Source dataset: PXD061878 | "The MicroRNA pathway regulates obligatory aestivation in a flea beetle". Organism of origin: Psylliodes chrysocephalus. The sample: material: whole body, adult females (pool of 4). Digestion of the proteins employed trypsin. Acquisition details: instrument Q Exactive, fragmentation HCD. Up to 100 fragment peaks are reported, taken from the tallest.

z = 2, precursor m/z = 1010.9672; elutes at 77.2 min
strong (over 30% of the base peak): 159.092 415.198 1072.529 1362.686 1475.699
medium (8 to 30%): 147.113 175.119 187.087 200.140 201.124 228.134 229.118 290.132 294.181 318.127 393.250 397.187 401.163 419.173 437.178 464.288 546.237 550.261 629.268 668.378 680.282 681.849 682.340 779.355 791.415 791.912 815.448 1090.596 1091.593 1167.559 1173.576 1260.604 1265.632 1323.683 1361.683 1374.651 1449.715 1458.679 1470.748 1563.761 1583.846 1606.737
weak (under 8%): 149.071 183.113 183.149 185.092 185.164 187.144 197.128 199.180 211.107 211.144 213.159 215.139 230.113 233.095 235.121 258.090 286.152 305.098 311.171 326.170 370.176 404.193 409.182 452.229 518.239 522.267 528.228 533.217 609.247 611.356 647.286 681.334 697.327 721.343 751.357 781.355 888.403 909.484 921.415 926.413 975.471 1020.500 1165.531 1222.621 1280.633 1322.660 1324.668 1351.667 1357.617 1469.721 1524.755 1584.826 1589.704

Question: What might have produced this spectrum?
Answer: EVWMTNSTPC[Carbamidomethyl]FGFAVFK
P(correct): 0.99

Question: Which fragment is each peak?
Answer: 147.11: y1 +K, 294.18: y2 +F, 393.25: y3 +V, 464.29: y4 +A, 611.36: y5 +F, 668.38: y6 +G, 815.45: y7 +F, 975.47: y8 +C[Carbamidomethyl], 1072.53: y9 +P, 1173.58: y10 +T, 1260.60: y11 +S, 1374.65: y12 +N, 1475.70: y13 +T, 1606.74: y14 +M, 229.12: b2 +EV, 415.20: b3 +W, 546.24: b4 +M, 647.29: b5 +T, 1357.62: y12-NH3, 1458.68: y13-NH3, 1589.70: y14-NH3, 888.40: y15-NH3^2+, 211.11: b2-H2O, 397.19: b3-H2O, 528.23: b4-H2O, 201.12: a2, 233.10: internal MT, 258.09: internal PC[Carbamidomethyl], 290.13: internal WM-CO, 318.13: internal WM, 401.16: internal WMT-H2O, 419.17: internal WMT, 533.22: internal WMTN, 609.25: internal PC[Carbamidomethyl]FGF, 680.28: internal PC[Carbamidomethyl]FGFA, 159.09: immonium W

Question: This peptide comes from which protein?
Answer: Uncharacterized protein (PSYICH_LOCUS1256, A0A9P0CB70), residues 77 to 93.

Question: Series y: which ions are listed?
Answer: y1, y2, y3, y4, y5, y6, y7, y8, y9, y10, y11, y12, y13 and y14.